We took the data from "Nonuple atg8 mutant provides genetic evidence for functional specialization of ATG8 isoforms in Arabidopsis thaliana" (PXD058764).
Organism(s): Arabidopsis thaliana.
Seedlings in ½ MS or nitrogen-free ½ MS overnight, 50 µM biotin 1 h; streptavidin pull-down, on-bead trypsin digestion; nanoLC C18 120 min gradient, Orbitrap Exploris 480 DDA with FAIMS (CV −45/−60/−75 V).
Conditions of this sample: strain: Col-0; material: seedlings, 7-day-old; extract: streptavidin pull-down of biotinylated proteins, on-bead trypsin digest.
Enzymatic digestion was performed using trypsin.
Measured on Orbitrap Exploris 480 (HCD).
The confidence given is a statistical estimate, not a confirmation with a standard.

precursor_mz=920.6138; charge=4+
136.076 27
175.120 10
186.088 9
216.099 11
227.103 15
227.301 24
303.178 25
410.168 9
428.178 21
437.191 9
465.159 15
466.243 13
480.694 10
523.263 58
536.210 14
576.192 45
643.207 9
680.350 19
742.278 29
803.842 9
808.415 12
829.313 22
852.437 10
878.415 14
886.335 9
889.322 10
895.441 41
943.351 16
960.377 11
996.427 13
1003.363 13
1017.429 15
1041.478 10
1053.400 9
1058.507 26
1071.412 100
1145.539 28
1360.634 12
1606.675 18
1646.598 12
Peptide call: GGQGHGC(+45.99)VSGGQPSGC(+45.99)GQPESNPC(+45.99)SQSYSQR(+0.98)GYGAR
Certainty: very likely
Elemental formula: C143H219N49O54S6
Share of listed intensity explained: 85%
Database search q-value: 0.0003
Taxon: Homo sapiens
Ions assigned:
mz,ion
1071.412,b12
523.263,y5
576.192,int(PSGC(+45.99)GQ)
895.441,y8
742.278,b8
1145.539,y10
136.076,immonium Y
1058.507,y9
303.178,y3
829.313,b9
428.178,int(PESN)
680.350,y6
1606.675,y14
943.351,b11
227.103,int(PE)
1017.429,y18(2+)
536.210,b12(2+)
878.415,y8-NH3
466.243,y4
1360.634,y12
1646.598,b18
808.415,y7
216.099,int(SQ)
175.120,y1
1041.478,y9-NH3
886.335,b10
186.088,int(GQ)
643.207,b7
437.191,b5
803.842,y14(2+)
1053.400,b12-H2O